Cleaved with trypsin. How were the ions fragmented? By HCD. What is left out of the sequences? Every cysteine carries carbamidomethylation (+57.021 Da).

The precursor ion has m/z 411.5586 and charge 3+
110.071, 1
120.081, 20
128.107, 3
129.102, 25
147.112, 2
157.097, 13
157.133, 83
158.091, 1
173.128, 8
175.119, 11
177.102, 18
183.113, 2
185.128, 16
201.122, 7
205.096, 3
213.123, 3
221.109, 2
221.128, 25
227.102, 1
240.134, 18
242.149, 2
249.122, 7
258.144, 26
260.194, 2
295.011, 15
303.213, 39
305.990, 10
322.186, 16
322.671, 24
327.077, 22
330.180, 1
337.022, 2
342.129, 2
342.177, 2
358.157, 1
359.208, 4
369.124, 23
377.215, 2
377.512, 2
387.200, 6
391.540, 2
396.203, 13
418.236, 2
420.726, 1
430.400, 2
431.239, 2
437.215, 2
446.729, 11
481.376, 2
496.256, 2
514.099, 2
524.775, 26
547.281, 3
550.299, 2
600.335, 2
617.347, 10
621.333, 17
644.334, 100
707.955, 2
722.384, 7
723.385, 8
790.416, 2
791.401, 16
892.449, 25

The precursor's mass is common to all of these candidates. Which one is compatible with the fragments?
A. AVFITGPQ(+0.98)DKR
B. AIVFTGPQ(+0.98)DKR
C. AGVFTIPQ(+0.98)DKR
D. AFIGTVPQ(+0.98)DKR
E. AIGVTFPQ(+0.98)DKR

Choice E, AIGVTFPQ(+0.98)DKR.

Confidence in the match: 99%
Fragment assignments: 120.08 is imm. F, 129.10 is internal-GV-CO, 157.10 is internal-GV, 157.13 is a2, 158.09 is y1-NH3, 173.13 is internal-VT-CO, 175.12 is y1, 183.11 is internal-VT-H2O, 185.13 is b2, 201.12 is internal-VT, 221.13 is internal-TF-CO, 227.10 is internal-PQ(+0.98), 240.13 is internal-GVT-H2O, 242.15 is b3, 249.12 is internal-TF, 258.14 is internal-GVT, 303.21 is y2, 322.67 is y5^2, 342.13 is internal-PQ(+0.98)D, 387.20 is y6-H2O^2, 396.20 is y6^2, 418.24 is y3, 446.73 is y7^2, 496.26 is y8^2, 524.78 is y9^2, 547.28 is y4, 644.33 is y5, 791.40 is y6, 892.45 is y7